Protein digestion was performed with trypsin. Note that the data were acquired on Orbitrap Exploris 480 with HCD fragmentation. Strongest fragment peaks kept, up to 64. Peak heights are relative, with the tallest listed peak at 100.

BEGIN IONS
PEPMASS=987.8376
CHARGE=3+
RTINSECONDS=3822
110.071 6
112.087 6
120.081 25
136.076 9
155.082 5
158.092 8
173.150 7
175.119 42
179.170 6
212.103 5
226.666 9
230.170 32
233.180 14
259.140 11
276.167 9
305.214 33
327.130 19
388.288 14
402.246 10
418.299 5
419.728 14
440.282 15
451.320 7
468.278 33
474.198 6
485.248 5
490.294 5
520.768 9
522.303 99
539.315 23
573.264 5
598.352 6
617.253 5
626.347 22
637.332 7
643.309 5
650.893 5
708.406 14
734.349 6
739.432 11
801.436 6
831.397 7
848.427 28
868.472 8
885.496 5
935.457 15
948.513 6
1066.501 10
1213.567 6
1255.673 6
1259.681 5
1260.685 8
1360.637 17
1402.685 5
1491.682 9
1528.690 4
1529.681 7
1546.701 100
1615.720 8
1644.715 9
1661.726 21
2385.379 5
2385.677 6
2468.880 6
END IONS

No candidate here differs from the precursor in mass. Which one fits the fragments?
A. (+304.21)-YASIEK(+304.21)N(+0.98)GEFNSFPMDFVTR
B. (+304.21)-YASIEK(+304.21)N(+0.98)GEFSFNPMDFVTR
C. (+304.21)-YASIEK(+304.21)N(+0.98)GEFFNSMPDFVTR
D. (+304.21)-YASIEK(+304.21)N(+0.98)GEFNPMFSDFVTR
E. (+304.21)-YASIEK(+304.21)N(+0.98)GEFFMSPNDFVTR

Final answer: E, (+304.21)-YASIEK(+304.21)N(+0.98)GEFFMSPNDFVTR.

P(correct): 99%
Peak assignments: imm(R-NH3) at 112.087; imm(F) at 120.081; imm(Y) at 136.076; y1-NH3+ at 158.092; y1+ at 175.119; int. PN at 212.103; y2-NH3+ at 259.140; y2+ at 276.167; cleaved tag at 305.214; int. PND at 327.130; a1+ at 440.282; b1+ at 468.278; int. PNDF at 474.198; y4+ at 522.303; b2+ at 539.315; int. PNDFV at 573.264; a3+ at 598.352; b3+ at 626.347; y5+ at 637.332; b6++ at 650.893; b7++ at 708.406; y6-NH3+ at 734.349; b4+ at 739.432; b9++ at 801.436; y7-NH3+ at 831.397; y7+ at 848.427; b5+ at 868.472; y8+ at 935.457; b11++ at 948.513; y9+ at 1066.501; y10+ at 1213.567; y11+ at 1360.637; y13-H2O+ at 1528.690; y13-NH3+ at 1529.681; y13+ at 1546.701; y14-NH3+ at 1644.715; y14+ at 1661.726